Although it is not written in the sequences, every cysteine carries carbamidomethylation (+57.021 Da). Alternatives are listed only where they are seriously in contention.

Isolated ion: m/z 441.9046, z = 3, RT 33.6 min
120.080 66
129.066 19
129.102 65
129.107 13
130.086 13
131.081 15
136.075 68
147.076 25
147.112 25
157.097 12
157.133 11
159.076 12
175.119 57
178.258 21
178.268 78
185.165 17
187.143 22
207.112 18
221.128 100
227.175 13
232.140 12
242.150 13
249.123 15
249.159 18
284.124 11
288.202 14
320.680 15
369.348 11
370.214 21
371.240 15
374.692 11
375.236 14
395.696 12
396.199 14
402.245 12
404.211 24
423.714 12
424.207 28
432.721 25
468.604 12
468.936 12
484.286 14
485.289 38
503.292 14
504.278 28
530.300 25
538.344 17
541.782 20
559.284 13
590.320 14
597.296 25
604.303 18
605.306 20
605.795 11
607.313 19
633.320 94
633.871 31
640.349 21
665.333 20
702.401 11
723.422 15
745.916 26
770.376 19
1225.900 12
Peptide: LQVDEVHQLSR, 98%
Chemical formula: C56H94N18O19; Theoretical neutral mass: 1322.6943 Da; Error: -1.7 ppm; Intensity explained: 15%; Bonds covered: 7 of 10; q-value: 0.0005; Measured neutral mass: 1322.692 Da
What each peak is:
120.080 66 unknown
129.066 19 unknown
129.102 65 unknown
129.107 13 unknown
130.086 13 unknown
131.081 15 unknown
136.075 68 unknown
147.076 25 unknown
147.112 25 unknown
157.097 12 unknown
157.133 11 unknown
159.076 12 unknown
175.119 57 y(1)+
178.258 21 unknown
178.268 78 unknown
185.165 17 unknown
187.143 22 unknown
207.112 18 unknown
221.128 100 unknown
227.175 13 unknown
232.140 12 unknown
242.150 13 b(2)+
249.123 15 unknown
249.159 18 unknown
284.124 11 unknown
288.202 14 unknown
320.680 15 y(5)++
369.348 11 unknown
370.214 21 y(6)++
371.240 15 unknown
374.692 11 unknown
375.236 14 y(3)+
395.696 12 unknown
396.199 14 unknown
402.245 12 unknown
404.211 24 y(10)+++
423.714 12 unknown
424.207 28 unknown
432.721 25 unknown
468.604 12 unknown
468.936 12 unknown
484.286 14 unknown
485.289 38 unknown
503.292 14 y(4)+
504.278 28 unknown
530.300 25 unknown
538.344 17 unknown
541.782 20 y(9)++
559.284 13 unknown
590.320 14 unknown
597.296 25 y(10)-NH3++
604.303 18 unknown
605.306 20 unknown
605.795 11 unknown
607.313 19 unknown
633.320 94 unknown
633.871 31 unknown
640.349 21 y(5)+
665.333 20 unknown
702.401 11 unknown
723.422 15 unknown
745.916 26 unknown
770.376 19 unknown
1225.900 12 unknown

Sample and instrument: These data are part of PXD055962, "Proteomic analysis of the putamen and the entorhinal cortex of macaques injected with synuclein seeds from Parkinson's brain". The sample: organism: Papio (baboon). Enzyme: trypsin. Fragmentation: HCD; instrument: Orbitrap Fusion Lumos.